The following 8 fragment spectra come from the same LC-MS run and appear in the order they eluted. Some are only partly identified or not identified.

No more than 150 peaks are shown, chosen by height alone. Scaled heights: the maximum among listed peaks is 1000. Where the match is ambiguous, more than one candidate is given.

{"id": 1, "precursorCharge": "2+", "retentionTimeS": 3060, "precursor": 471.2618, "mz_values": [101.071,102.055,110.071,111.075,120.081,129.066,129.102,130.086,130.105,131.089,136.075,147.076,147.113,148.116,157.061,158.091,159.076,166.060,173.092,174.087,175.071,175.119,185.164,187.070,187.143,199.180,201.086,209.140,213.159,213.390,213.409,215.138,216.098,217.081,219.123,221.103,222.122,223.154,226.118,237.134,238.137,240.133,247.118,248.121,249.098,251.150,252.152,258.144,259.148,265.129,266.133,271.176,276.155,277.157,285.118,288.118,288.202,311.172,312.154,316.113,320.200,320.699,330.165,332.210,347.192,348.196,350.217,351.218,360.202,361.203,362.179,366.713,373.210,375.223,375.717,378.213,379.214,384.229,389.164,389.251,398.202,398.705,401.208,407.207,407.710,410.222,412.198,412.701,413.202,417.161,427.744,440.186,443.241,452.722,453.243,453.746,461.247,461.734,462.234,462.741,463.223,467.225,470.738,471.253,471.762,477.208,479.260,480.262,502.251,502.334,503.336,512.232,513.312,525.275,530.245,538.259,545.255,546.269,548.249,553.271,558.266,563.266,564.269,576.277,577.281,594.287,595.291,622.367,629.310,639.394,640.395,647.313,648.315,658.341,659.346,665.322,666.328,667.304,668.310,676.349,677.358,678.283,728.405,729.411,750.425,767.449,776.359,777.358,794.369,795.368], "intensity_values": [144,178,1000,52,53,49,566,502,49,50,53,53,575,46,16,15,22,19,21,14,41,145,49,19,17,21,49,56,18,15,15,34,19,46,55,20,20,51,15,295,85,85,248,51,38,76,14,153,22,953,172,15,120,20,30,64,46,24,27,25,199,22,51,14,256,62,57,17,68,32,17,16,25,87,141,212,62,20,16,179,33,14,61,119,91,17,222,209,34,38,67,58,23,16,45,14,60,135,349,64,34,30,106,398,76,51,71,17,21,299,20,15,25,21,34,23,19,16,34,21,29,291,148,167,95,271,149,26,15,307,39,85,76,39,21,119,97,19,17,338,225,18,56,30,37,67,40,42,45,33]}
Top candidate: SSQHLTLR
Confidence in the match: secure
Also possible: none close
PTMs: none; Molecular formula: C39H68N14O13; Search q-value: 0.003; Organism: Mus musculus; Cleavage: one end was not made by the enzyme; Order taken from the database: none
Marked peaks:
* 175.119 = y1
* 288.202 = y2
* 389.251 = y3
* 502.334 = y4
* 639.394 = y5
* 320.200 = y5^2
* 767.449 = y6
* 384.229 = y6^2
* 427.744 = y7^2
* 175.071 = b2
* 440.186 = b4
* 553.271 = b5
* 158.091 = y1-NH3
* 271.176 = y2-NH3
* 622.367 = y5-NH3
* 750.425 = y6-NH3
* 375.223 = y6-H2O^2
* 375.717 = y6-NH3^2
* 157.061 = b2-H2O
* 285.118 = b3-H2O
* 147.076 = a2
* 525.275 = a5
* 101.071 = immonium Q
* 110.071 = immonium H
* 111.075 = immonium H 13C
* 320.699 = y5^2 13C
* 503.336 = y4 13C
* 640.395 = y5 13C

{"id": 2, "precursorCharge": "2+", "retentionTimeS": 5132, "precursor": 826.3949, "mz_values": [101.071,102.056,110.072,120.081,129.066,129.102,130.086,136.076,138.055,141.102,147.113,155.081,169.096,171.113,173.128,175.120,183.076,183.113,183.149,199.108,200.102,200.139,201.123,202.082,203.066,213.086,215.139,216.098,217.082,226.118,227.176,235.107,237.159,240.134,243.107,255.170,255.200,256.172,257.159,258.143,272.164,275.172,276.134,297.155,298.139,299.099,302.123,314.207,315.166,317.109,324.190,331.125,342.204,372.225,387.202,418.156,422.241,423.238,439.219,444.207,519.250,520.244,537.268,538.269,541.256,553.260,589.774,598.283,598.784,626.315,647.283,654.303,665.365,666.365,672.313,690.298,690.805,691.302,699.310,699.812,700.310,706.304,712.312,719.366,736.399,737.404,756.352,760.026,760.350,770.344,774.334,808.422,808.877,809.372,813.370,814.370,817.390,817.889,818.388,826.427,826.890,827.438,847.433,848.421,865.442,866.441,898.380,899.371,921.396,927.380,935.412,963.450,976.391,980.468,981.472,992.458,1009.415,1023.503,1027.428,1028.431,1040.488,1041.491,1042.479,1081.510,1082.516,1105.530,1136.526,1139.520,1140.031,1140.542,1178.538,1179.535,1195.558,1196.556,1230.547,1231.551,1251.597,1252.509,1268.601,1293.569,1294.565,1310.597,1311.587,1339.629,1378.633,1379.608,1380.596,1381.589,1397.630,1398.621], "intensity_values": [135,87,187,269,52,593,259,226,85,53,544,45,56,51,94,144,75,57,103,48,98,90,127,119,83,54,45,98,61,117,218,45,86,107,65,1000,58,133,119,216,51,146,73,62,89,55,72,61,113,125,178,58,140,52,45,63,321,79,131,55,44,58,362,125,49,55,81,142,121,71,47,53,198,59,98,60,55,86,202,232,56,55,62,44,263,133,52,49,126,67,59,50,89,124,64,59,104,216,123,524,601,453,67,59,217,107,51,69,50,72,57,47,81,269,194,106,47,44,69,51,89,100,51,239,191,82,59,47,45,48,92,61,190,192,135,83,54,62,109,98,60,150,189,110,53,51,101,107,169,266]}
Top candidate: [+27.9949]-LLSDNTDEAKDFQK
Confidence in the match: favoured
Also possible: none close
Marked peaks:
* 147.113 = y1
* 275.172 = y2
* 422.241 = y3
* 537.268 = y4
* 665.365 = y5
* 736.399 = y6
* 865.442 = y7
* 980.468 = y8
* 1081.510 = y9
* 541.256 = y9^2
* 1195.558 = y10
* 598.283 = y10^2
* 1310.597 = y11
* 1397.630 = y12
* 699.310 = y12^2
* 255.170 = b2
* 342.204 = b3
* 672.313 = b6
* 1230.547 = b11
* 129.102 = y1-H2O
* 130.086 = y1-NH3
* 257.159 = y2-H2O
* 258.143 = y2-NH3
* 520.244 = y4-NH3
* 719.366 = y6-NH3
* 847.433 = y7-H2O
* 848.421 = y7-NH3
* 963.450 = y8-NH3
* 1178.538 = y10-NH3
* 589.774 = y10-NH3^2
* 1293.569 = y11-NH3
* 647.283 = y11-NH3^2
* 1379.608 = y12-H2O
* 1380.596 = y12-NH3
* 237.159 = b2-H2O
* 324.190 = b3-H2O
* 439.219 = b4-H2O
* 553.260 = b5-H2O
* 654.303 = b6-H2O
* 898.380 = b8-H2O
* 899.371 = b8-NH3
* 227.176 = a2
* 314.207 = a3
* 817.390 = precursor-H2O^2
* 173.128 = int LS-CO
* 183.113 = int LS-H2O
* 200.139 = int AK
* 201.123 = int LS
* 203.066 = int SD
* 216.098 = int NT
* 217.082 = int TD
* 276.134 = int FQ
* 299.099 = int SDN-H2O
* 315.166 = int AKD
* 317.109 = int SDN
* 331.125 = int DNT
* 418.156 = int SDNT
* 444.207 = int DEAK
* 101.071 = immonium Q
* 102.056 = immonium E
* 120.081 = immonium F
* 256.172 = b2 13C
* 538.269 = y4 13C
* 598.784 = y10^2 13C
* 666.365 = y5 13C
* 699.812 = y12^2 13C
* 700.310 = y12^2 13C2
* 737.404 = y6 13C
* 866.441 = y7 13C
* 981.472 = y8 13C
* 1082.516 = y9 13C
* 1179.535 = y10-NH3 13C
* 1196.556 = y10 13C
* 1231.551 = b11 13C
* 1294.565 = y11-NH3 13C
* 1381.589 = y12-NH3 13C
* 1398.621 = y12 13C

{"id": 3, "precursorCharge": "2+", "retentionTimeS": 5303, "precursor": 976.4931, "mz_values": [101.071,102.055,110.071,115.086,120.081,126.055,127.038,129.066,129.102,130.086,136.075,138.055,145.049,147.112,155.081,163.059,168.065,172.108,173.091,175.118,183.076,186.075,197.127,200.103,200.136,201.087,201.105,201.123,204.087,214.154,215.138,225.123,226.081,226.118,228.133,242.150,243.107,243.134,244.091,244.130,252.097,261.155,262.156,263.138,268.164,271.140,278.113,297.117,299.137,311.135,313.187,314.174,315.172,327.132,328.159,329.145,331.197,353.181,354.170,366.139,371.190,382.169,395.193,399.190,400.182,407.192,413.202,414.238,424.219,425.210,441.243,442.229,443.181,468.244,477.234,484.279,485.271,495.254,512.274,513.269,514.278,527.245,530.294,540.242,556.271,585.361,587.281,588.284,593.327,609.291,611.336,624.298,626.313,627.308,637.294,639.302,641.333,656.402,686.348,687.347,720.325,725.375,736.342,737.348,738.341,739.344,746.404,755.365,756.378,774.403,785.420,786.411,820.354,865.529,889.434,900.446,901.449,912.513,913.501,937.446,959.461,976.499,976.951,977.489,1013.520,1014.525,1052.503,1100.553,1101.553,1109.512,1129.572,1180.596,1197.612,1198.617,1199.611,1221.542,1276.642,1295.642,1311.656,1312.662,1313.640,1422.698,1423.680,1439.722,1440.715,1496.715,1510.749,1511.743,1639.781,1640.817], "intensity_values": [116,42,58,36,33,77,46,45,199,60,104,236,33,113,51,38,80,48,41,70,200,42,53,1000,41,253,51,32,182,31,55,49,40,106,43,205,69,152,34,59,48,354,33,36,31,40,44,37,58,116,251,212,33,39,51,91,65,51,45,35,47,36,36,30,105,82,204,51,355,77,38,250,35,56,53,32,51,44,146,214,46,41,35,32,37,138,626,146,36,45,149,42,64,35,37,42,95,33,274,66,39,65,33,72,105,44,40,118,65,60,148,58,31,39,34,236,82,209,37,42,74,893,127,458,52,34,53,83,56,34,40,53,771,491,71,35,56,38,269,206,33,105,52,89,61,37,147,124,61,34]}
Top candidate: AQIQ[+0.9840]AQNPSIDVVYYNK
Confidence in the match: secure
Also possible: none close
PTMs: deamidation on Q4; Molecular formula: C87H134N22O29; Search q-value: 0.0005; Organism: Mus musculus; Order taken from the database: A1-Q2
Marked peaks:
* 147.112 = y1
* 261.155 = y2
* 424.219 = y3
* 587.281 = y4
* 686.348 = y5
* 785.420 = y6
* 900.446 = y7
* 1013.520 = y8
* 1100.553 = y9
* 1197.612 = y10
* 1311.656 = y11
* 1439.722 = y12
* 1510.749 = y13
* 1639.781 = y14
* 200.103 = b2
* 313.187 = b3
* 442.229 = b4
* 513.269 = b5
* 755.365 = b7
* 129.102 = y1-H2O
* 130.086 = y1-NH3
* 244.130 = y2-NH3
* 407.192 = y3-NH3
* 1180.596 = y10-NH3
* 1422.698 = y12-NH3
* 183.076 = b2-NH3
* 495.254 = b5-H2O
* 624.298 = b6-NH3
* 737.348 = b7-H2O
* 738.341 = b7-NH3
* 172.108 = a2
* 485.271 = a5
* 173.091 = int Q[+0.9840]A-CO
* 201.087 = int Q[+0.9840]A
* 201.123 = int SI
* 214.154 = int QI-CO
* 215.138 = int IQ[+0.9840]-CO
* 242.150 = int QI
* 243.107 = int QN
* 243.134 = int IQ[+0.9840]
* 263.138 = int VY
* 278.113 = int YN
* 299.137 = int NPS
* 327.132 = int YY
* 329.145 = int Q[+0.9840]AQ
* 371.190 = int QIQ[+0.9840]
* 413.202 = int PSID
* 477.234 = int DVVY
* 512.274 = int PSIDV
* 540.242 = int VYYN
* 611.336 = int PSIDVV
* 101.071 = immonium Q
* 136.075 = immonium Y
* 201.105 = b2 13C
* 262.156 = y2 13C
* 588.284 = y4 13C
* 687.347 = y5 13C
* 739.344 = b7-NH3 13C
* 901.449 = y7 13C
* 1014.525 = y8 13C
* 1101.553 = y9 13C
* 1198.617 = y10 13C
* 1199.611 = y10 13C2
* 1312.662 = y11 13C
* 1440.715 = y12 13C
* 1511.743 = y13 13C

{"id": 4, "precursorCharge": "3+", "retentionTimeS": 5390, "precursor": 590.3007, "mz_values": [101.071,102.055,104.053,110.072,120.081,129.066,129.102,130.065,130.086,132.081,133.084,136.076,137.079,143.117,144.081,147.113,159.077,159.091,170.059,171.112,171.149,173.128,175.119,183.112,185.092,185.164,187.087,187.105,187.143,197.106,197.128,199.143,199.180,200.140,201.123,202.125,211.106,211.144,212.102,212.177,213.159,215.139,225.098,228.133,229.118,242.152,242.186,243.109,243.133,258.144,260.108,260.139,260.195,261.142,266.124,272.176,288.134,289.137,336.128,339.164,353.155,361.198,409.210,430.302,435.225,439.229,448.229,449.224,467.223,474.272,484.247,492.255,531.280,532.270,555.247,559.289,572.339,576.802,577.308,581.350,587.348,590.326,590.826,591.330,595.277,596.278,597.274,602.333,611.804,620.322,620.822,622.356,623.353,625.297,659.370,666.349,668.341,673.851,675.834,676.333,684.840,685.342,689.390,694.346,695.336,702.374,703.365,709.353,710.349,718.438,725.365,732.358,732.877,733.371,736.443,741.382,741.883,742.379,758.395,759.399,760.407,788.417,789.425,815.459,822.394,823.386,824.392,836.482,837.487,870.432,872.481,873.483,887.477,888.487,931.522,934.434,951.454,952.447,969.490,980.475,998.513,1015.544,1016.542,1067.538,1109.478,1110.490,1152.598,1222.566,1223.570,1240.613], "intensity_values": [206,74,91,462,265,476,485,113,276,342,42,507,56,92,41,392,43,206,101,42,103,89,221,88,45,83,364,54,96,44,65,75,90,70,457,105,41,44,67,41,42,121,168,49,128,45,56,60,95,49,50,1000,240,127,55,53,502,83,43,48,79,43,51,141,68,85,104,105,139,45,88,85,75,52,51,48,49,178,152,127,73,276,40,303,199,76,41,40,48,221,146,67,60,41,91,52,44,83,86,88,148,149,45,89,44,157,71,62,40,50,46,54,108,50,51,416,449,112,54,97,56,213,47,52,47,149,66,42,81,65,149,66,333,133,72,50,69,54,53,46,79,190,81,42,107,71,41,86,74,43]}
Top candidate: TWLESHQVENN[+0.9840]GLLK
Confidence in the match: probable
Also possible: TWLESHQVEN[+0.9840]NGLLK (outside chance)
PTMs: deamidation on N11; Molecular formula: C78H121N21O26; Organism: Mus musculus; Order taken from the database: T1-W2, N10-N11
Marked peaks (best match):
* 147.113 = y1
* 260.195 = y2
* 187.143 = y3^2
* 430.302 = y4
* 659.370 = y6
* 788.417 = y7
* 887.477 = y8
* 1015.544 = y9
* 1152.598 = y10
* 576.802 = y10^2
* 620.322 = y11^2
* 684.840 = y12^2
* 741.382 = y13^2
* 288.134 = b2
* 129.102 = y1-H2O
* 130.086 = y1-NH3
* 242.186 = y2-H2O
* 998.513 = y9-NH3
* 611.804 = y11-NH3^2
* 675.834 = y12-H2O^2
* 676.333 = y12-NH3^2
* 732.877 = y13-NH3^2
* 260.139 = a2
* 353.155 = int SHQ
* 467.223 = int LESH
* 101.071 = immonium Q
* 102.055 = immonium E
* 110.072 = immonium H
* 159.091 = immonium W
* 261.142 = a2 13C
* 289.137 = b2 13C
* 577.308 = y10^2 13C
* 620.822 = y11^2 13C
* 685.342 = y12^2 13C
* 741.883 = y13^2 13C
* 742.379 = y13^2 13C2
* 789.425 = y7 13C
* 888.487 = y8 13C
* 1016.542 = y9 13C

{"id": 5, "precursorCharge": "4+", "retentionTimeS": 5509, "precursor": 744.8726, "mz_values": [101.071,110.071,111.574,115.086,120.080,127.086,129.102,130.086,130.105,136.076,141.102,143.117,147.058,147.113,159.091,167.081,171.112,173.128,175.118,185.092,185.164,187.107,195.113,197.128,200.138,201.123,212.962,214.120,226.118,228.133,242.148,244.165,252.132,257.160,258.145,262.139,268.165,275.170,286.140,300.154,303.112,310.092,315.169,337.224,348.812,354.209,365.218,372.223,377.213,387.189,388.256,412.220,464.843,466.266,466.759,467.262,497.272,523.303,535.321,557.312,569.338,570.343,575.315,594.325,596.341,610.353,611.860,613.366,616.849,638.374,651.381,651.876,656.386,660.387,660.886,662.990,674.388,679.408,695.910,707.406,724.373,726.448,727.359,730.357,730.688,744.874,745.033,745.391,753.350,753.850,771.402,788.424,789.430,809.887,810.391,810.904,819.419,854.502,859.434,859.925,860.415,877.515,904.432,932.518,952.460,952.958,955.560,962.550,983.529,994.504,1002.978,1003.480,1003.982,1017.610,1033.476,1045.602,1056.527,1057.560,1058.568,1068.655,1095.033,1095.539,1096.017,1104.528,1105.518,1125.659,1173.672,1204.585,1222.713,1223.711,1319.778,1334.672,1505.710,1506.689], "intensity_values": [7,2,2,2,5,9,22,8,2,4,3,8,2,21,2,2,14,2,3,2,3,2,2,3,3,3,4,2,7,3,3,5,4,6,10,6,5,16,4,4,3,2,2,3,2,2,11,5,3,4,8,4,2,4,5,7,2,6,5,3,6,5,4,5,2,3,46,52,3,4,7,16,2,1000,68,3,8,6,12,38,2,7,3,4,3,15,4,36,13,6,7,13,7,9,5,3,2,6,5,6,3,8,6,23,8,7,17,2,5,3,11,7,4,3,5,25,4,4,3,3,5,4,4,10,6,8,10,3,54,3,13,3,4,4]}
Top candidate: KTFPTVNPSTGEVIC[+71.0371]QVAEGNKEDVDK
Confidence in the match: outside chance
Also possible: none close
Marked peaks:
* 147.113 = y1
* 262.139 = y2
* 904.432 = y8
* 1033.476 = y9
* 1104.528 = y10
* 1505.710 = y13
* 753.350 = y13^2
* 809.887 = y14^2
* 859.434 = y15^2
* 952.460 = y17^2
* 1002.978 = y18^2
* 1095.033 = y20^2
* 730.357 = y20^3
* 377.213 = b3
* 575.315 = b5
* 674.388 = b6
* 788.424 = b7
* 129.102 = y1-H2O
* 130.086 = y1-NH3
* 557.312 = b5-H2O
* 656.386 = b6-H2O
* 771.402 = b7-NH3
* 1056.527 = b10-NH3
* 744.874 = precursor^4
* 101.071 = immonium Q
* 120.080 = immonium F
* 130.105 = y1-H2O 13C
* 730.688 = y20^3 13C
* 753.850 = y13^2 13C
* 789.430 = b7 13C
* 810.391 = y14^2 13C
* 952.958 = y17^2 13C
* 1003.480 = y18^2 13C
* 1003.982 = y18^2 13C2
* 1095.539 = y20^2 13C

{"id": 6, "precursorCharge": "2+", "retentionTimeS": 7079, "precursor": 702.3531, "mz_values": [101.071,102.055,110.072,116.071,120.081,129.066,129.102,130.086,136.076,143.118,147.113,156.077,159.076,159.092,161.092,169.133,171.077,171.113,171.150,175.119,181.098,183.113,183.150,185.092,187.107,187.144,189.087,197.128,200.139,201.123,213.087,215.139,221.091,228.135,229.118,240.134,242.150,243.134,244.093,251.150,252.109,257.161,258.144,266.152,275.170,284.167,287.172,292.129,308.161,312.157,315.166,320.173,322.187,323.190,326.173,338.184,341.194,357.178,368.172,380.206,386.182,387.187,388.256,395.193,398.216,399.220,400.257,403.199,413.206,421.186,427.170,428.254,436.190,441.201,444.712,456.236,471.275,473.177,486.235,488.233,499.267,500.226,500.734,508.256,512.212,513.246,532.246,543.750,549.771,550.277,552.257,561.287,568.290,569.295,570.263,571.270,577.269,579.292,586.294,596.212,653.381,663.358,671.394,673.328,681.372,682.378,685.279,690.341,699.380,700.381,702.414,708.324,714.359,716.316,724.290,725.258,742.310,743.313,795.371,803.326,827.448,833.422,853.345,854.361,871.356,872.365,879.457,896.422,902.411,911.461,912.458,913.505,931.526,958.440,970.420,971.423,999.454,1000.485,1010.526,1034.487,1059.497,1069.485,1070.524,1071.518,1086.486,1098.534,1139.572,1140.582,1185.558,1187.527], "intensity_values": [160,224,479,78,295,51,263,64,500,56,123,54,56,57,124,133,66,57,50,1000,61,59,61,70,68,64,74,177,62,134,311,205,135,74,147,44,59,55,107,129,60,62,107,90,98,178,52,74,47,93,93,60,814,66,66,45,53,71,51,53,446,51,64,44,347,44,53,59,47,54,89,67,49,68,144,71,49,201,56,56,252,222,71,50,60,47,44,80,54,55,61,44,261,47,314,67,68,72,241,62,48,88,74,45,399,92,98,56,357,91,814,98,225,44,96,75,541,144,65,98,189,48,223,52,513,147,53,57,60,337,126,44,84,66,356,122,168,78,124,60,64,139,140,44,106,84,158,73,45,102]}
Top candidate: YGLNELKLC[+47.9847]FR
Confidence in the match: probable
Also possible: none close
PTMs: trioxidation on C9; Molecular formula: C62H98N16O19S; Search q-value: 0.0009; Organism: Mus musculus; Order taken from the database: Y1-G2, N4-E5, K7-L8
Marked peaks:
* 175.119 = y1
* 322.187 = y2
* 473.177 = y3
* 714.359 = y5
* 827.448 = y6
* 1070.524 = y8
* 221.091 = b2
* 577.269 = b5
* 690.341 = b6
* 931.526 = b8
* 673.328 = b6-NH3
* 913.505 = b8-H2O
* 357.178 = int LNE
* 102.055 = immonium E
* 120.081 = immonium F
* 136.076 = immonium Y
* 323.190 = y2 13C
* 1071.518 = y8 13C

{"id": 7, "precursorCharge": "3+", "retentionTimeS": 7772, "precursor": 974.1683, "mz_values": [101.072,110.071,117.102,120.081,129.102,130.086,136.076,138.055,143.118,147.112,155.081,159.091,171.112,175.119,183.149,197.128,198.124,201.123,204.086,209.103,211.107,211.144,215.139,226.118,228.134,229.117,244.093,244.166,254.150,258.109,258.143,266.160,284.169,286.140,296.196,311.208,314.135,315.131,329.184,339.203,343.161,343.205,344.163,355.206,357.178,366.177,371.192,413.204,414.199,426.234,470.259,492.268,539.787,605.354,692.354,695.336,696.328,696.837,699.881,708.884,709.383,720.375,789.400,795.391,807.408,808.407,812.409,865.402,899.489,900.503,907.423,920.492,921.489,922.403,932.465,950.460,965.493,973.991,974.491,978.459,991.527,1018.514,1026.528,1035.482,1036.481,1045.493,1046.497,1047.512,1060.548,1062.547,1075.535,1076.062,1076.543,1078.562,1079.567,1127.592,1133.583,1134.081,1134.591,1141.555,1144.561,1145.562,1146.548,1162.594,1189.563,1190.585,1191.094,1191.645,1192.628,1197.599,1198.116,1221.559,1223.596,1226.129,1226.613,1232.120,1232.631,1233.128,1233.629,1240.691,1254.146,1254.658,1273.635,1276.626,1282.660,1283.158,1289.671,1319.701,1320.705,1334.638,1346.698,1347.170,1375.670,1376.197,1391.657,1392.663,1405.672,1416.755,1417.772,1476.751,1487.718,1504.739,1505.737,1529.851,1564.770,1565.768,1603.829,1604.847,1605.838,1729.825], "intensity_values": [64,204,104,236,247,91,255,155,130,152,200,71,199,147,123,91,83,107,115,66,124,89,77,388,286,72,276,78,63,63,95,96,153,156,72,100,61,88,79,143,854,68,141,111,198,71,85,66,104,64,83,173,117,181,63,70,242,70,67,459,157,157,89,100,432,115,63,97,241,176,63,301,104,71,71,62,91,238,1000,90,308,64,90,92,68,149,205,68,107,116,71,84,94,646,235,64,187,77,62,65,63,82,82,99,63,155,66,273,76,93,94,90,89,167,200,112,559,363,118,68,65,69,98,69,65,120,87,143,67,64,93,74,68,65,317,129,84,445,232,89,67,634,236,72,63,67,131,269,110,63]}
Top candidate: VADALANAAGH[+57.0215]LDDLPGALSALSDLHAHK
Confidence in the match: uncertain
Also possible: VADALANAAGHLD[+57.0215]DLPGALSALSDLHAHK (outside chance); VADALANAAGHLDD[+57.0215]LPGALSALSDLHAHK (outside chance)
Marked peaks (best match):
* 147.112 = y1
* 284.169 = y2
* 355.206 = y3
* 492.268 = y4
* 605.354 = y5
* 720.375 = y6
* 807.408 = y7
* 920.492 = y8
* 991.527 = y9
* 1078.562 = y10
* 539.787 = y10^2
* 1191.645 = y11
* 1319.701 = y13
* 1416.755 = y14
* 708.884 = y14^2
* 1529.851 = y15
* 1062.547 = y20^2
* 1133.583 = y22^2
* 1190.585 = y23^2
* 1226.129 = y24^2
* 1282.660 = y25^2
* 1375.670 = y27^2
* 171.112 = b2
* 286.140 = b3
* 357.178 = b4
* 470.259 = b5
* 1276.626 = b13
* 1391.657 = b14
* 696.328 = b14^2
* 1504.739 = b15
* 1729.825 = b18
* 965.493 = b20^2
* 129.102 = y1-H2O
* 130.086 = y1-NH3
* 266.160 = y2-H2O
* 789.400 = y7-H2O
* 1060.548 = y10-H2O
* 699.881 = y14-H2O^2
* 1273.635 = y25-H2O^2
* 1144.561 = b12-NH3
* 1487.718 = b15-NH3
* 143.118 = a2
* 258.143 = a3
* 329.184 = a4
* 1476.751 = a15
* 155.081 = int PG
* 183.149 = int LP-CO
* 201.123 = int LS
* 209.103 = int HA
* 211.144 = int LP
* 226.118 = int PGA
* 229.117 = int LD
* 258.109 = int ADA
* 339.203 = int LPGA
* 366.177 = int DLH
* 371.192 = int ADAL
* 426.234 = int PGALS
* 110.071 = immonium H
* 709.383 = y14^2 13C
* 808.407 = y7 13C
* 921.489 = y8 13C
* 1079.567 = y10 13C
* 1134.081 = y22^2 13C
* 1134.591 = y22^2 13C2
* 1145.562 = b12-NH3 13C
* 1191.094 = y23^2 13C
* 1283.158 = y25^2 13C
* 1320.705 = y13 13C
* 1392.663 = b14 13C
* 1505.737 = b15 13C

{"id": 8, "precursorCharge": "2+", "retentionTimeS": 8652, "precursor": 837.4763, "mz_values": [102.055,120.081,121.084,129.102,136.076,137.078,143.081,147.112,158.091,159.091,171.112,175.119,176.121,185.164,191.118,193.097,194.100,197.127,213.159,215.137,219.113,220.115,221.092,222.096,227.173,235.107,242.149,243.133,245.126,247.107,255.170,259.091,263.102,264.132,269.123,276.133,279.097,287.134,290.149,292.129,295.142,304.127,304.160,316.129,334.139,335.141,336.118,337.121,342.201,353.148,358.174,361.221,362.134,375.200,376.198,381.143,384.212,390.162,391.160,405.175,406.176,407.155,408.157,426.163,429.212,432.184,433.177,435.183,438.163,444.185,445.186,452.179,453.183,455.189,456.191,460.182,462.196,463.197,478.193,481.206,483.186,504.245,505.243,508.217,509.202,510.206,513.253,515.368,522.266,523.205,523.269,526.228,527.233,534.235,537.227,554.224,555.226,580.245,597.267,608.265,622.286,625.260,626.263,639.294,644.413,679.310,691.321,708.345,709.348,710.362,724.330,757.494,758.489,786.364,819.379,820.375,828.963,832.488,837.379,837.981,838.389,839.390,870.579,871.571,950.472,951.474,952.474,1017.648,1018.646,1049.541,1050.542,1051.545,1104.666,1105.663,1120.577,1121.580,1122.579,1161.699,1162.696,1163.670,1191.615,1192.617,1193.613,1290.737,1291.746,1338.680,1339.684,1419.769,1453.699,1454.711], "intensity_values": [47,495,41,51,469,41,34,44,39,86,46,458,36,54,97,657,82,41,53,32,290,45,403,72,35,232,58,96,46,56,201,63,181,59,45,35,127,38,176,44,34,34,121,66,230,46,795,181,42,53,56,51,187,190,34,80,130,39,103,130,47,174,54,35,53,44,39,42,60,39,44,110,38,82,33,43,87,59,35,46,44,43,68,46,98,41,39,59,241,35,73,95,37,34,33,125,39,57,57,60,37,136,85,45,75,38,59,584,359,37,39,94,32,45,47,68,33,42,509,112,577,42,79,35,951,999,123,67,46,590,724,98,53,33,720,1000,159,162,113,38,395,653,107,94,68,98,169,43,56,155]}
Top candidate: [+27.9949]-ILEEGSFLLEVLRK
Confidence in the match: outside chance
Also possible: none close
Marked peaks:
* 147.112 = y1
* 515.368 = y4
* 644.413 = y5
* 757.494 = y6
* 870.579 = y7
* 1017.648 = y8
* 1104.666 = y9
* 1161.699 = y10
* 1290.737 = y11
* 1419.769 = y12
* 255.170 = b2
* 384.212 = b3
* 513.253 = b4
* 129.102 = y1-H2O
* 639.294 = b6-H2O
* 786.364 = b7-H2O
* 227.173 = a2
* 828.963 = precursor-NH3^2
* 102.055 = immonium E
* 120.081 = immonium F
* 121.084 = immonium F 13C
* 1018.646 = y8 13C
* 1105.663 = y9 13C
* 1162.696 = y10 13C
* 1291.746 = y11 13C

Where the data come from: organism=Mus musculus. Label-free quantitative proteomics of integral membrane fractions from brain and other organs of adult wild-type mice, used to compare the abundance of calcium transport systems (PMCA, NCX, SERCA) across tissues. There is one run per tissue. Protease: trypsin.